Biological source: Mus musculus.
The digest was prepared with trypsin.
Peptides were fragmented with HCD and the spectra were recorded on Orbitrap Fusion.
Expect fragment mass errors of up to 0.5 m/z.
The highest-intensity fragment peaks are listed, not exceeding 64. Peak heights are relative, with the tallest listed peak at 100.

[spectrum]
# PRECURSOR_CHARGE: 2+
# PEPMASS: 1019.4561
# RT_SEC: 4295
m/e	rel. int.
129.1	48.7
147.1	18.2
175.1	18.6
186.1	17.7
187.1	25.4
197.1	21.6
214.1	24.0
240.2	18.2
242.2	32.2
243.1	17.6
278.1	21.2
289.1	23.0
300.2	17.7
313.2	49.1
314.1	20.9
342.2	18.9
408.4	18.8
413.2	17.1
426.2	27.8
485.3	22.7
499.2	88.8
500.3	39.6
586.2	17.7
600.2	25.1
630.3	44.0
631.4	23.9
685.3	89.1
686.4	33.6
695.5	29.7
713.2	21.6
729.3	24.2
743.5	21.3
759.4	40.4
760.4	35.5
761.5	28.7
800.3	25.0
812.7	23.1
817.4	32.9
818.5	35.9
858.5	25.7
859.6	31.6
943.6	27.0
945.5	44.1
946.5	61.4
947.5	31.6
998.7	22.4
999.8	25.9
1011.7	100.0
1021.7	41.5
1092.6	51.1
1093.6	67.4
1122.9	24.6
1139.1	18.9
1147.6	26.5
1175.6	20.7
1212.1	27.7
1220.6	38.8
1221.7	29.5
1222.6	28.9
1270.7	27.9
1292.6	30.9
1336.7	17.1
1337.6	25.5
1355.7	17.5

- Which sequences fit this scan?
  EGMGQDEAQFSVEMPLGGR 99%

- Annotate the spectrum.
  175.1 = y1 | 289.1 = y3 | 499.2 = y5 | 630.3 = y6 | 759.4 = y7 | 858.5 = y8 | 945.5 = y9 | 1092.6 = y10 | 1220.6 = y11 | 187.1 = b2 | 818.5 = b8 | 946.5 = b9 | 1093.6 = b10 | 214.1 = y2-H2O | 300.2 = b3-H2O | 485.3 = b5-H2O | 600.2 = b6-H2O | 729.3 = b7-H2O | 800.3 = b8-H2O | 500.3 = y5 iso1 | 631.4 = y6 iso1 | 947.5 = b9 iso1 | 1221.7 = y11 iso1

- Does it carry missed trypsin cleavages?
  It has none.

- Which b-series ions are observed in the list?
  b2, b8, b9 and b10.